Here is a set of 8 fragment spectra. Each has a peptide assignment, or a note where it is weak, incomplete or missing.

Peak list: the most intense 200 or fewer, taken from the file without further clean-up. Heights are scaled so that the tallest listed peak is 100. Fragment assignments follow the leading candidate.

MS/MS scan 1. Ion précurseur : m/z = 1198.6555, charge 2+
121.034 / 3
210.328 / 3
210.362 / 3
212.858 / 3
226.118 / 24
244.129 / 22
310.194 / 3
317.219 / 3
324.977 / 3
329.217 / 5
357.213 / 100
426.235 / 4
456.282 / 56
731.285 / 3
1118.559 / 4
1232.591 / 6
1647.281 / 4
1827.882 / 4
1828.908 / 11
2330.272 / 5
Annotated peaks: {"226.118": "b(2)-H2O", "244.129": "b(2)", "317.219": "y(3)", "329.217": "a(3)", "357.213": "b(3)", "426.235": "int(IPNT)", "456.282": "b(4)", "1118.559": "y(11)", "1232.591": "y(12)"}
What it could be:
- [Carbamyl]-SLLVIPNTLAVNAAQDSTDLVAK - 0.40
Measured neutral mass: 2395.296 Da

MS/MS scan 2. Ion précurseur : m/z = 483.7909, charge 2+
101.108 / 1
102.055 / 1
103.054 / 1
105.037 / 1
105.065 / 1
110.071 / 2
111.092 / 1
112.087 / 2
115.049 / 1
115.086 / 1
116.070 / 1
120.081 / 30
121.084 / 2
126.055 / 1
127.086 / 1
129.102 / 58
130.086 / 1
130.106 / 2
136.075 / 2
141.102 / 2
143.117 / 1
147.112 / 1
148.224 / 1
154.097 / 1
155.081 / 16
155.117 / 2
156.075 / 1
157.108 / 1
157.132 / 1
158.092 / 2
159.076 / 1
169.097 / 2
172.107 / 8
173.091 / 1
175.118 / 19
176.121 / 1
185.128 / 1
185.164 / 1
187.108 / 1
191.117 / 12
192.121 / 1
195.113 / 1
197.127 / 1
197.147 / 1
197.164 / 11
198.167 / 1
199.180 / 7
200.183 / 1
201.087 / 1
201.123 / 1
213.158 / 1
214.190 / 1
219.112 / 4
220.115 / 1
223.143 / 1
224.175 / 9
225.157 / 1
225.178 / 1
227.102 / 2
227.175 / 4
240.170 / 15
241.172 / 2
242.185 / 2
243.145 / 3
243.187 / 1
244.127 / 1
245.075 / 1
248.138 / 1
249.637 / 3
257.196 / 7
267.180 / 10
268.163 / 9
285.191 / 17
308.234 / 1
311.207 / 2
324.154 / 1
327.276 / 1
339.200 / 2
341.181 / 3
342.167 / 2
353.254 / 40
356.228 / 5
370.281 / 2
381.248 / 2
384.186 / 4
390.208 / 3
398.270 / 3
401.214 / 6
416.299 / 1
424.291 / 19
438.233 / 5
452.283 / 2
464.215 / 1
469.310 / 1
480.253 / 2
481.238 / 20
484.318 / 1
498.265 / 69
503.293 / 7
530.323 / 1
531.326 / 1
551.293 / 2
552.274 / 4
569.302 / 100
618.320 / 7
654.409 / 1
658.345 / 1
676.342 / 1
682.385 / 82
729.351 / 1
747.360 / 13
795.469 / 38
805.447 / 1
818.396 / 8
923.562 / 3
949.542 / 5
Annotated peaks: {"101.108": "immonium K", "129.102": "y(1)-H2O", "130.086": "y(1)-NH3", "130.106": "y(1)-H2O isotope", "147.112": "y(1)", "172.107": "b(1)", "243.145": "y(2)-H2O", "244.127": "y(2)-NH3", "257.196": "a(2)", "267.180": "b(2)-H2O", "268.163": "b(2)-NH3", "285.191": "b(2)", "341.181": "y(3)-NH3", "370.281": "a(3)", "381.248": "b(3)-NH3", "398.270": "b(3)", "552.274": "y(5)-NH3", "569.302": "y(5)", "682.385": "y(6)", "795.469": "y(7)"}
What it could be:
- [Carbamyl]-KLIPNPNK - 0.60
- K[Carbamyl]LIPNPNK - 0.30
Protein's organism: Homo sapiens
Measured neutral mass: 965.567 Da

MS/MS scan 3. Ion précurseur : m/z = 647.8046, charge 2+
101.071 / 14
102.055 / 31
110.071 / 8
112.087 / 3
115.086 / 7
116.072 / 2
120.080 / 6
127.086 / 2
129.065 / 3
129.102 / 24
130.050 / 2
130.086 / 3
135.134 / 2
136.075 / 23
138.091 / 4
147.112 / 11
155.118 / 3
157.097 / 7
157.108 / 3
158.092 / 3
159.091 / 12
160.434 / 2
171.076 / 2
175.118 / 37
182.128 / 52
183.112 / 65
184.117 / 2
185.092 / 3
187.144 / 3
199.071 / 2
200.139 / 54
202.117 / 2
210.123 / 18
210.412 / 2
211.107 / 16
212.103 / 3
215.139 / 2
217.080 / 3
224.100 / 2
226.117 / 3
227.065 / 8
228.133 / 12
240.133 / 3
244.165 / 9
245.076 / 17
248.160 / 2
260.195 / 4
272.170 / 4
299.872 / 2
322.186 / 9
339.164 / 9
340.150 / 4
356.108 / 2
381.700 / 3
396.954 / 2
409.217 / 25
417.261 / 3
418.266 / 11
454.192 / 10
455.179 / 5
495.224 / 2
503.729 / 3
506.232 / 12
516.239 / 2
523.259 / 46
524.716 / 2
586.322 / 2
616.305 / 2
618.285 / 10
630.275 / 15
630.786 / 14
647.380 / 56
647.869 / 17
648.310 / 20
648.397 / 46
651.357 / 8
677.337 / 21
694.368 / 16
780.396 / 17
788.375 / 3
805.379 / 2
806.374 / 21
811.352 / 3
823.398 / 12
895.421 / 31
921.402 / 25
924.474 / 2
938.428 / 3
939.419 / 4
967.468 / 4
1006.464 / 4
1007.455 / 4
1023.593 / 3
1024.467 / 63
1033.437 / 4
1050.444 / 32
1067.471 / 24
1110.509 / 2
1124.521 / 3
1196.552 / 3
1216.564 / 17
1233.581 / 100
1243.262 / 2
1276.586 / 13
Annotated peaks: {"101.071": "a(1)", "102.055": "immonium E", "112.087": "immonium R-NH3", "120.080": "immonium F", "157.108": "y(1)-H2O", "158.092": "y(1)-NH3", "175.118": "y(1)", "200.139": "a(2)", "210.123": "b(2)-H2O", "211.107": "b(2)-NH3", "228.133": "b(2)", "322.186": "y(2)", "339.164": "b(3)-H2O", "340.150": "b(3)-NH3", "409.217": "y(3)", "454.192": "b(4)-H2O", "455.179": "b(4)-NH3", "506.232": "y(4)-NH3", "523.259": "y(4)", "677.337": "y(5)-NH3", "806.374": "y(6)-NH3", "823.398": "y(6)", "921.402": "y(7)-NH3", "938.428": "y(7)", "1050.444": "y(8)-NH3", "1067.471": "y(8)"}
What it could be:
- QVEDEK[Carbamyl]NSFR - 0.90
Molecular formula: C53H83N17O21
Theoretical neutral mass: 1293.5949 Da
Bonds covered: 7 of 9
Protein's organism: Homo sapiens
Measured neutral mass: 1293.595 Da
Stretches of unproven order: Q1-V2, E5-K6

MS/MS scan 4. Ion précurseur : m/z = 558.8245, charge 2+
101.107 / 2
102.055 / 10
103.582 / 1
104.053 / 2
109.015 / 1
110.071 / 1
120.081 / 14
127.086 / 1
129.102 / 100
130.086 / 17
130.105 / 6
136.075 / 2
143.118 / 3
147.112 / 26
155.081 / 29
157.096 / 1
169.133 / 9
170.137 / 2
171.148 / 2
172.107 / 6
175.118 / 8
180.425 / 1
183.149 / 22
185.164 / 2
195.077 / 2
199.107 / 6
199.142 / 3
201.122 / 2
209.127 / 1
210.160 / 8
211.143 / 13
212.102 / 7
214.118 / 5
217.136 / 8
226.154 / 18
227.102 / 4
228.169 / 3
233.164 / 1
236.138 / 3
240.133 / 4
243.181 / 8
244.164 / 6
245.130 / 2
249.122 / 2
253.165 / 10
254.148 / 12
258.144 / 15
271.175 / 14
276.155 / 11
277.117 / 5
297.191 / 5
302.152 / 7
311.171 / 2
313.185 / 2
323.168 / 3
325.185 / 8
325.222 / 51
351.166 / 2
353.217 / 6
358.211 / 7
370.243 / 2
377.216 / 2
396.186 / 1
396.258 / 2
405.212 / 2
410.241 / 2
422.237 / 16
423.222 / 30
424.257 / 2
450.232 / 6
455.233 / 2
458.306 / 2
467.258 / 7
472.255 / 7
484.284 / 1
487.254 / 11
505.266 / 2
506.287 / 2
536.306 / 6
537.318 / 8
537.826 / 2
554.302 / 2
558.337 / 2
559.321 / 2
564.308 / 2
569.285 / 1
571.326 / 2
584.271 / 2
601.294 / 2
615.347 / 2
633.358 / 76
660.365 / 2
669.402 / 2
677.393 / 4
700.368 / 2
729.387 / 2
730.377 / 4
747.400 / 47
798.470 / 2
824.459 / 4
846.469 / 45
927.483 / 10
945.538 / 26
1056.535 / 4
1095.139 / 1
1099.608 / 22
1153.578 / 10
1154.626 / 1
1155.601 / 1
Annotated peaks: {"101.107": "immonium K", "102.055": "immonium E", "120.081": "immonium F", "129.102": "y(1)-H2O", "130.086": "y(1)-NH3", "130.105": "y(1)-H2O isotope", "147.112": "y(1)", "171.148": "int(VV-CO)", "172.107": "b(1)", "183.149": "int(PL-CO)", "199.142": "int(VV)", "211.143": "int(PL)", "212.102": "int(NP)", "214.118": "int(VN)", "243.181": "a(2)", "249.122": "int(FE-CO)", "253.165": "b(2)-H2O", "254.148": "b(2)-NH3", "258.144": "y(2)-H2O", "271.175": "b(2)", "276.155": "y(2)", "277.117": "int(FE)", "311.171": "int(VNP)", "313.185": "int(VVN)", "325.185": "int(NPL)", "353.217": "b(3)-NH3", "358.211": "int(PLF)", "370.243": "b(3)", "405.212": "y(3)-H2O", "410.241": "int(VVNP)", "423.222": "y(3)", "424.257": "int(VNPL)", "467.258": "b(4)-NH3", "472.255": "int(NPLF)", "484.284": "b(4)", "487.254": "int(PLFE)", "536.306": "y(4)", "564.308": "b(5)-NH3", "615.347": "y(5)-H2O", "633.358": "y(5)", "677.393": "b(6)-NH3", "729.387": "y(6)-H2O", "730.377": "y(6)-NH3", "747.400": "y(6)", "824.459": "b(7)-NH3", "846.469": "y(7)", "945.538": "y(8)"}
What it could be:
- [Carbamyl]-KVVNPLFEK - 0.90
Molecular formula: C52H85N13O14
Theoretical neutral mass: 1115.6339 Da
Bonds covered: 8 of 8
Protein's organism: Homo sapiens
Measured neutral mass: 1115.634 Da
Stretches of unproven order: none

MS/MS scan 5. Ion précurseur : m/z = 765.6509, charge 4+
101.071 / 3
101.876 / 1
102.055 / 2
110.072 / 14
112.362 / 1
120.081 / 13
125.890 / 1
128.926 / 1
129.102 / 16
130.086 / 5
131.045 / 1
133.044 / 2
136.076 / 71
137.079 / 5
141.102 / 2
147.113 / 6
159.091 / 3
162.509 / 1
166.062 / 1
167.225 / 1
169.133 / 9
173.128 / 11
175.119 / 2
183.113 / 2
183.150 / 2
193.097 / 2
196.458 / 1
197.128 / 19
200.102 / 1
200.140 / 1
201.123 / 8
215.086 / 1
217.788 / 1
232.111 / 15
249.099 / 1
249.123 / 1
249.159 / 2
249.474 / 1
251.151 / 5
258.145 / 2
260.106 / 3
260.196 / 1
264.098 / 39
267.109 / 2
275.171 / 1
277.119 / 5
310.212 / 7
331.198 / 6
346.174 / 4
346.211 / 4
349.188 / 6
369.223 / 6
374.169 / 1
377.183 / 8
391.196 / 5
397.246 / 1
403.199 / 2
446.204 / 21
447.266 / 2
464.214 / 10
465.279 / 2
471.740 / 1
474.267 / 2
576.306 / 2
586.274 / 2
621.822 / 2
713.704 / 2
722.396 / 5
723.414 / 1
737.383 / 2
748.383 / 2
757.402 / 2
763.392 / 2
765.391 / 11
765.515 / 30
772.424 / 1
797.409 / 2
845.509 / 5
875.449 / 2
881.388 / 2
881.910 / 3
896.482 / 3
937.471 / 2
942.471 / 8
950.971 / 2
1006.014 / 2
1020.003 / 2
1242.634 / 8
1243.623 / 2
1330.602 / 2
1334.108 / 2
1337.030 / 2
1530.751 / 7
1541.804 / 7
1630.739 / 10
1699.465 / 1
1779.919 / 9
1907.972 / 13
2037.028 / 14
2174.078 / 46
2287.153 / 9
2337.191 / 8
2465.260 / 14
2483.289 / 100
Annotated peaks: {"101.071": "immonium Q", "102.055": "immonium E", "110.072": "immonium H", "120.081": "immonium F", "129.102": "y(1)-H2O", "130.086": "y(1)-NH3", "136.076": "immonium Y", "137.079": "immonium Y isotope", "147.113": "y(1)", "169.133": "int(PV-CO)", "173.128": "int(IS-CO)", "183.113": "int(IS-H2O)", "197.128": "int(PV)", "200.102": "int(AQ)", "201.123": "int(IS)", "249.099": "int(HE-H2O)", "251.151": "int(IH)", "258.145": "y(2)-NH3", "264.098": "b(2)", "267.109": "int(HE)", "275.171": "y(2)", "310.212": "int(IPV)", "346.211": "y(3)", "349.188": "a(3)", "377.183": "b(3)", "397.246": "int(SIPV)", "446.204": "b(4)-H2O", "464.214": "b(4)", "471.740": "y(8)++", "474.267": "y(4)", "942.471": "y(8)", "1779.919": "y(16)", "1907.972": "y(17)", "2037.028": "y(18)", "2174.078": "y(19)", "2287.153": "y(20)", "2465.260": "y(22)-H2O", "2483.289": "y(22)"}
What it could be:
- [Carbamyl]-GYISIPVIHEQNVTRPAAQPSFHQAQK - 0.75
Measured neutral mass: 3058.574 Da

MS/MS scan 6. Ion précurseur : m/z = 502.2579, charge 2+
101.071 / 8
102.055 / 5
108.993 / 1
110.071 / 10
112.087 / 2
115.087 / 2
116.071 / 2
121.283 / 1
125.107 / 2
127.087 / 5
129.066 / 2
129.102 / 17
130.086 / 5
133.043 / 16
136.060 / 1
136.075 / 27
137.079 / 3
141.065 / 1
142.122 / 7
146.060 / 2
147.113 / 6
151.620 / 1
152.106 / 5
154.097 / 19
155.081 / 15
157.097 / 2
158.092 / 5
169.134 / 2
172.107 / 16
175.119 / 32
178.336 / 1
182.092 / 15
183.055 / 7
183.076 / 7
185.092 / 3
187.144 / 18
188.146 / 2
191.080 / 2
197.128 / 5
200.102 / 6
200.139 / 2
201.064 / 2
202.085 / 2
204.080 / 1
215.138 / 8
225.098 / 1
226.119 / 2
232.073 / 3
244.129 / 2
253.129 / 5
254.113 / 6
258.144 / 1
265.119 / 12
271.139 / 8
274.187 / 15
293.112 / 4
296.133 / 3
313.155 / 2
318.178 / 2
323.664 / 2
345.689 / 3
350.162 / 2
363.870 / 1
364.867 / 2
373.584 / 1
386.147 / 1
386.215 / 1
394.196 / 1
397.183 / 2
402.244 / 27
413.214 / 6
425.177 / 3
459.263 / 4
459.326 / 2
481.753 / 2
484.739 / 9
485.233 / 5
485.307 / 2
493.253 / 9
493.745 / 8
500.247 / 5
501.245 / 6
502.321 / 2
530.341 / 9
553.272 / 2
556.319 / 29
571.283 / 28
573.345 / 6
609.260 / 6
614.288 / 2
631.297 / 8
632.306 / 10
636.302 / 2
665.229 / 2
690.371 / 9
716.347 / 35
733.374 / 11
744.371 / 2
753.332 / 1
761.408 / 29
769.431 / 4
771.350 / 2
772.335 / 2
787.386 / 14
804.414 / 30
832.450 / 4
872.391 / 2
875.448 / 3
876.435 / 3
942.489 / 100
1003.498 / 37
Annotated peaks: {"101.071": "a(1)", "112.087": "immonium R-NH3", "133.043": "immonium C(cam)", "158.092": "y(1)-NH3", "172.107": "a(2)", "175.119": "y(1)", "182.092": "b(2)-H2O", "183.076": "b(2)-NH3", "200.102": "b(2)", "253.129": "b(3)-H2O", "254.113": "b(3)-NH3", "271.139": "b(3)", "274.187": "y(2)", "394.196": "y(6)-NH3++", "402.244": "y(3)", "493.253": "precursor-H2O++", "493.745": "precursor-NH3++", "556.319": "y(4)-NH3", "573.345": "y(4)", "716.347": "y(5)-NH3", "733.374": "y(5)", "787.386": "y(6)-NH3", "804.414": "y(6)", "875.448": "y(7)"}
What it could be:
- QAAC[Carbamidomethyl]K[Carbamyl]QVR - 0.90
Molecular formula: C39H70N16O13S
Theoretical neutral mass: 1002.5029 Da
Bonds covered: 7 of 7
Protein's organism: Homo sapiens
Measured neutral mass: 1002.501 Da
Stretches of unproven order: none

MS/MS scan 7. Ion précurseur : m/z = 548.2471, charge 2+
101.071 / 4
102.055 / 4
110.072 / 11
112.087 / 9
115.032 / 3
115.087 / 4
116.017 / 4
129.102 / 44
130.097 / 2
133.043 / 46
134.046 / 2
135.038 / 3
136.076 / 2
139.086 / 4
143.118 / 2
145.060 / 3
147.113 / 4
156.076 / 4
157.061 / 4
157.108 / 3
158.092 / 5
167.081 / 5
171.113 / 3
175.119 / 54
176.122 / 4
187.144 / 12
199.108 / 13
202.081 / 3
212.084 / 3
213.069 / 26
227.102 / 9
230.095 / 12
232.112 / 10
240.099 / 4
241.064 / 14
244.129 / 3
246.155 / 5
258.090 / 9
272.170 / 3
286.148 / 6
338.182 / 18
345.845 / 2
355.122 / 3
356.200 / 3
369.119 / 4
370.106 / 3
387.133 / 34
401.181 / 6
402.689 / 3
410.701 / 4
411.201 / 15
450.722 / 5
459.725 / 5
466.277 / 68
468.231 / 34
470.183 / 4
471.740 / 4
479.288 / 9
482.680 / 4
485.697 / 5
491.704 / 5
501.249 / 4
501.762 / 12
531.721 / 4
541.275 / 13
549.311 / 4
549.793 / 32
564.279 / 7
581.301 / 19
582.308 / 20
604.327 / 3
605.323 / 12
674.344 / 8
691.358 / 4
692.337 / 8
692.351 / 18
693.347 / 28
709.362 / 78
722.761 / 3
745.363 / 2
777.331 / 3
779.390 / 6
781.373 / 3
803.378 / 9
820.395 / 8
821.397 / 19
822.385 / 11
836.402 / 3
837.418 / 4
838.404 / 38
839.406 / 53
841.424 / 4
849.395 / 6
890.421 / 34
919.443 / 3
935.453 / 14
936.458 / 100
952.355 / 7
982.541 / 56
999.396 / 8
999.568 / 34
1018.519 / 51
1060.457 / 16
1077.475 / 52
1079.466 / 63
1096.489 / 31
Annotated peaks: {"101.071": "immonium Q", "102.055": "immonium E", "112.087": "immonium R-NH3", "133.043": "a(1)", "134.046": "a(1) isotope", "136.076": "immonium Y", "157.108": "y(1)-H2O", "158.092": "y(1)-NH3", "175.119": "y(1)", "176.122": "y(1) isotope", "230.095": "a(2)", "258.090": "b(2)", "338.182": "y(2)", "369.119": "b(3)-H2O", "387.133": "b(3)", "410.701": "y(6)-H2O++", "466.277": "y(3)", "468.231": "y(7)++", "564.279": "y(4)-NH3", "581.301": "y(4)", "691.358": "y(5)-H2O", "692.337": "y(5)-NH3", "709.362": "y(5)", "820.395": "y(6)-H2O", "838.404": "y(6)", "935.453": "y(7)"}
What it could be:
- C[Carbamidomethyl]PEQDKYR - 0.99
Molecular formula: C45H70N14O16S
Theoretical neutral mass: 1094.4815 Da
Bonds covered: 7 of 7
Protein's organism: Homo sapiens
Measured neutral mass: 1094.480 Da
Stretches of unproven order: none

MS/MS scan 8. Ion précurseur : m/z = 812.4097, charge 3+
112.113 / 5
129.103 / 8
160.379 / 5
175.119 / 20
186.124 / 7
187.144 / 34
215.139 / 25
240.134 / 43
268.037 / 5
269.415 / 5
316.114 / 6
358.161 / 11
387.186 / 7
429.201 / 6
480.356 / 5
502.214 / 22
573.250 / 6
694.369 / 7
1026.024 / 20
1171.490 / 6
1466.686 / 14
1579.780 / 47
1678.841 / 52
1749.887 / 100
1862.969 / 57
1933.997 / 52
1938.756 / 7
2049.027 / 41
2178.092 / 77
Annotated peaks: {"175.119": "y(1)", "240.134": "b(2)-H2O", "316.114": "int(EDA)", "358.161": "int(IED)", "387.186": "b(3)", "502.214": "b(4)", "573.250": "b(5)", "694.369": "y(5)", "1466.686": "y(13)", "1579.780": "y(14)", "1678.841": "y(15)", "1749.887": "y(16)", "1862.969": "y(17)", "1933.997": "y(18)", "2049.027": "y(19)", "2178.092": "y(20)"}
What it could be:
- [Carbamyl]-TIEDAIAVLSVAEEAADRHPER - 0.40
Measured neutral mass: 2434.207 Da

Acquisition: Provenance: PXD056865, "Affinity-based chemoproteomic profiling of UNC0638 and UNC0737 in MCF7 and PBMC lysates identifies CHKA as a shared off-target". Species of origin: Homo sapiens. Cleaved with trypsin. Acquisition instrument: Q Exactive. Fragment peaks have been charge-reduced to 1+ wherever their charge could be determined.